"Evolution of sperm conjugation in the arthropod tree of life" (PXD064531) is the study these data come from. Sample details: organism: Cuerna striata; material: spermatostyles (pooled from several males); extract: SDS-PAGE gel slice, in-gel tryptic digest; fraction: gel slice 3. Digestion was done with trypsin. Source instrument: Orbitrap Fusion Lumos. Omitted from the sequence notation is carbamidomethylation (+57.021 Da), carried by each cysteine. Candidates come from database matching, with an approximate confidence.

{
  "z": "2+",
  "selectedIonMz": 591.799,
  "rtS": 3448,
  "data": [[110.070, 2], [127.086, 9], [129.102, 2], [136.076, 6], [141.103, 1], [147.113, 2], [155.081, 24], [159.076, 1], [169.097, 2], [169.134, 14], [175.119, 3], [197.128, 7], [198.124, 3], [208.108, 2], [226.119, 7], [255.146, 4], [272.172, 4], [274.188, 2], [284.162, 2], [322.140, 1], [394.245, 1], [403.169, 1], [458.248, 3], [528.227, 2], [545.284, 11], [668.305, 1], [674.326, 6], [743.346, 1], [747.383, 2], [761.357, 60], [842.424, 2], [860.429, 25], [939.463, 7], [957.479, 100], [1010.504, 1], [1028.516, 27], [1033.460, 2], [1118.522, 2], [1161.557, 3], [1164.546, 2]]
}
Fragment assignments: 175.119 -> y1, 272.172 -> y2, 458.248 -> y3, 545.284 -> y4, 674.326 -> y5, 761.357 -> y6, 860.429 -> y7, 957.479 -> y8, 1028.516 -> y9, 155.081 -> b2, 226.119 -> b3, 255.146 -> y2-NH3, 743.346 -> y6-H2O, 842.424 -> y7-H2O, 939.463 -> y8-H2O, 1010.504 -> y9-H2O, 208.108 -> b3-H2O, 127.086 -> a2, 198.124 -> a3, 141.103 -> PA-CO internal, 169.097 -> PA internal, 169.134 -> PV-CO internal, 197.128 -> PV internal, 284.162 -> PVS internal
Likeliest peptide: GPAPVSESWPR (99%)
Modified residues: none
Explained intensity: 91%